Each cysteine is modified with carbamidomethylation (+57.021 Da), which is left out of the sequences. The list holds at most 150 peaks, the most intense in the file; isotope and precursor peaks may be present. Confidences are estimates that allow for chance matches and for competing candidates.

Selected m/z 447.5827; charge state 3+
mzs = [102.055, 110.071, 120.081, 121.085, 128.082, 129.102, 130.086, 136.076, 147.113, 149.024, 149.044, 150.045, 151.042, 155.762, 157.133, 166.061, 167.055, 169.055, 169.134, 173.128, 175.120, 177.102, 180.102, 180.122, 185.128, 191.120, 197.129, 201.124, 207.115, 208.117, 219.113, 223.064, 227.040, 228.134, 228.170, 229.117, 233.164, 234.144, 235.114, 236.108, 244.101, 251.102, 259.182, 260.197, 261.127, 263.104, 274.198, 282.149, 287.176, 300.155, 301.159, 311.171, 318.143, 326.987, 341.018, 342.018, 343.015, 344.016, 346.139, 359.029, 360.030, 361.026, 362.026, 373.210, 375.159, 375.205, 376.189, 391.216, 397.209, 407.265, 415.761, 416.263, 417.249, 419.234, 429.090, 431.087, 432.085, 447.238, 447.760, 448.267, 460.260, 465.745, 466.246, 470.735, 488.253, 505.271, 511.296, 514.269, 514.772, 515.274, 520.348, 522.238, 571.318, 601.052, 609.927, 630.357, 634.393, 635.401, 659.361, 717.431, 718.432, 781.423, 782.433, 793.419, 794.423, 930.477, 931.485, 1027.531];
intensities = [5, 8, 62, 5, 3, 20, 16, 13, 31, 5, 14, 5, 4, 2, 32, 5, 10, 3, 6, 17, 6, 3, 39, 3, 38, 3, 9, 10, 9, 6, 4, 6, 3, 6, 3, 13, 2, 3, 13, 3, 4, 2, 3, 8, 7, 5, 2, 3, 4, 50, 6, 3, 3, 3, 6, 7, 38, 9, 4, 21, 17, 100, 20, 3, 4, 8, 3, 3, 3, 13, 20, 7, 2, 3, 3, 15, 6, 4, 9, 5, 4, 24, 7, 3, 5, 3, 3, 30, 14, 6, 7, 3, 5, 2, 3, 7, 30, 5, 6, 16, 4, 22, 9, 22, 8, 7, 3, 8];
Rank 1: LSLPHYNVIER
Posterior probability: 0.99
Not ruled out: none
Theoretical neutral mass: 1339.7248 Da; Explained intensity: 18%; Cleavages seen: 7 of 10; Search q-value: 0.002; Organism: Homo sapiens
Interpreted peaks:
- 175.120: y1
- 417.249: y3
- 630.357: y5
- 793.419: y6
- 397.209: y6^2+
- 930.477: y7
- 465.745: y7^2+
- 1027.531: y8
- 514.269: y8^2+
- 201.124: b2
- 505.271: y8-H2O^2+
- 173.128: a2
- 102.055: E immonium
- 110.071: H immonium
- 136.076: Y immonium
- 466.246: y7^2+ iso1
- 514.772: y8^2+ iso1
- 515.274: y8^2+ iso2
- 794.423: y6 iso1
- 931.485: y7 iso1

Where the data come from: The specimen is from Homo sapiens. Cleavage enzyme: trypsin. Acquired with HCD fragmentation.